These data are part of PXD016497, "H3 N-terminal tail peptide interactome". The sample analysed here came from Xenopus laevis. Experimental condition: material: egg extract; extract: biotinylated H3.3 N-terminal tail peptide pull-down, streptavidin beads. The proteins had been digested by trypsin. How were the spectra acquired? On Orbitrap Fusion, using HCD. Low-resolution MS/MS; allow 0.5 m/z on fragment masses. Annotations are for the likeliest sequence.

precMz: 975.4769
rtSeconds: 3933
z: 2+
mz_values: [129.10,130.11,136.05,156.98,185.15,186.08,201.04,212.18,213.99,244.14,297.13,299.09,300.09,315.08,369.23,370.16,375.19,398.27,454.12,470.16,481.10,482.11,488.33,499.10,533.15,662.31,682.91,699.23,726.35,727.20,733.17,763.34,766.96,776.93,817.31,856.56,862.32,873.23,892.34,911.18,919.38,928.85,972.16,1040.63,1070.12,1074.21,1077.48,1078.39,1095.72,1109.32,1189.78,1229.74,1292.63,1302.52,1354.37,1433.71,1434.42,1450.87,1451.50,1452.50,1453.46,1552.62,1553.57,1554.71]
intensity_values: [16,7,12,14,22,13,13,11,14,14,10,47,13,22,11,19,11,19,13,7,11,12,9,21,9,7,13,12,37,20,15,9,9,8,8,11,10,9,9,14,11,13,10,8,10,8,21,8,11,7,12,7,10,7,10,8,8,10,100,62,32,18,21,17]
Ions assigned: 129.10 -> y1-18, 136.05 -> Y immonium, 156.98 -> a2, 185.15 -> b2, 299.09 -> b3, 370.16 -> a4, 398.27 -> b4, 481.10 -> b5-18, 482.11 -> b5-17, 499.10 -> b5, 533.15 -> y5, 662.31 -> y6, 726.35 -> y13^2, 733.17 -> y7, 776.93 -> y14^2, 862.32 -> y8, 873.23 -> b8, 1077.48 -> y10, 1078.39 -> y10 13C, 1354.37 -> y12, 1433.71 -> y13-18, 1451.50 -> y13, 1452.50 -> y13 13C, 1552.62 -> y14, 1553.57 -> y14 13C
Rank 1: ALNVTPNYSQEAEDALSK (almost certain, 99%)
Modified residues: none
Molecular formula: C83H132N22O32
Calculated mass: 1948.9378 Da